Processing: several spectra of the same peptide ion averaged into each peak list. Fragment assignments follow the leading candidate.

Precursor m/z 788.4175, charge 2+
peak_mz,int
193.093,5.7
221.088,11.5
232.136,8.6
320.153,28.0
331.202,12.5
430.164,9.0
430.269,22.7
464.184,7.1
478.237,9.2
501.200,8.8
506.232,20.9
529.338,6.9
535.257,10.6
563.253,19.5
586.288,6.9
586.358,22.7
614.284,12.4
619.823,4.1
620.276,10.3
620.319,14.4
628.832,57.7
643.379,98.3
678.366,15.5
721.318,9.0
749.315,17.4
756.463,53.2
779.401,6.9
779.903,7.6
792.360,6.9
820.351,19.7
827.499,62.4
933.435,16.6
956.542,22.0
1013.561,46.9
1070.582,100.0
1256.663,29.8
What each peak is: 1070.582 is y12 | 643.379 is y7 | 827.499 is y9 | 628.832 is y13²⁺ | 756.463 is y8 | 1013.561 is y11 | 1256.663 is y13 | 320.153 is b3 | 586.358 is y6 | 430.269 is y4 | 956.542 is y10 | 506.232 is b4 | 820.351 is b8 | 563.253 is b5 | 749.315 is b7 | 933.435 is b9 | 678.366 is y14²⁺ | 620.319 is y13-NH3²⁺ | 331.202 is y3 | 221.088 is b2 | 535.257 is a5 | 620.276 is b6 | 478.237 is a4 | 430.164 is WGGE internal | 721.318 is a7 | 232.136 is y2 | 779.903 is prec-H2O²⁺+i | 779.401 is prec-H2O²⁺ | 792.360 is a8 | 529.338 is y5 | 193.093 is a2 | 619.823 is y13-H2O²⁺
Likeliest peptide: GYVWGGEALGGVVVGR
How sure: 0.99
Next best: nothing close
Modified residues: none; Share of listed intensity explained: 96%; Cleavages seen: 13 of 15; Order taken from the database: G1-Y2, G15-R16

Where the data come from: Species: Zea mays. The method of fragmentation was CID.